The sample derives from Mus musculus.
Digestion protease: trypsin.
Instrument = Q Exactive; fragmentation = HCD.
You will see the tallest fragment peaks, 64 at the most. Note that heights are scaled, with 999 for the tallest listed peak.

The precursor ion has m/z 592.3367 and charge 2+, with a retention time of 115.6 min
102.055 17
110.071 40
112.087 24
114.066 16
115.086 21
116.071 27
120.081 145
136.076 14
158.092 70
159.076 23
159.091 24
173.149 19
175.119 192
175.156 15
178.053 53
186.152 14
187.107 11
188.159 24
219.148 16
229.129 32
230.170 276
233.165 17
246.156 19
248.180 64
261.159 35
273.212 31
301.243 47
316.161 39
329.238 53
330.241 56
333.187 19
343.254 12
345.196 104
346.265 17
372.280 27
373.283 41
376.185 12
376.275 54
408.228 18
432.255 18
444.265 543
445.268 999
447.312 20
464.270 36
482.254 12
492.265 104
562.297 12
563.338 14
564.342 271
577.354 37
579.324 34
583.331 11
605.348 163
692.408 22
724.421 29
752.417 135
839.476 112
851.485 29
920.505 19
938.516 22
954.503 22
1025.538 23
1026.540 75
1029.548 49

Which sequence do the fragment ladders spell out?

Precursor m/z 592.3367, charge 2+, neutral mass 1182.659 Da.

y ladder as read from the C-terminus, with water plus a proton (19.018) as the base:
y1 175.119: +156.101 = R
y2 246.156: +71.037 = A
y3 333.187: +87.031 = S
y4 432.255: +99.068 = V
y5 579.324: +147.069 = F
y6 692.408: +113.084 = L/I
y7 839.476: +147.068 = F
The whole peptide (MH+) lies 344.19 above the last y ion, matching D with the terminal +229.16

From a start of one proton (1.007), the b ions read from the N-terminal end:
b1 345.196: +344.189 = D with the terminal +229.16
b2 492.265: +147.069 = F
b3 605.348: +113.083 = L/I
b4 752.417: +147.069 = F
b5 851.485: +99.068 = V
b6 938.516: +87.031 = S
The gap from the last b ion to the whole peptide (MH+, less water) is 227.14, which corresponds to a gap that may be A + R, or L/I + N, or Q + V (this step gives no order)

The peptide in the match is [TMT6plex]-DFIFVSAR, at 1182.660 Da by calculation. Note that the steps do not separate L from I.

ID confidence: 0.99
Peak labels:
230.170,whole tag
175.119,y1
605.348,b3
120.081,immonium F
752.417,b4
839.476,y7
345.196,b1
492.265,b2
158.092,y1-NH3
316.161,y3-NH3
577.354,a3
464.270,a2
579.324,y5
229.129,y2-NH3
851.485,b5
724.421,a4
112.087,immonium R-NH3
938.516,b6
692.408,y6
246.156,y2
333.187,y3
920.505,b6-H2O
432.255,y4
408.228,internal FIF
562.297,y5-NH3
583.331,prec-H2O++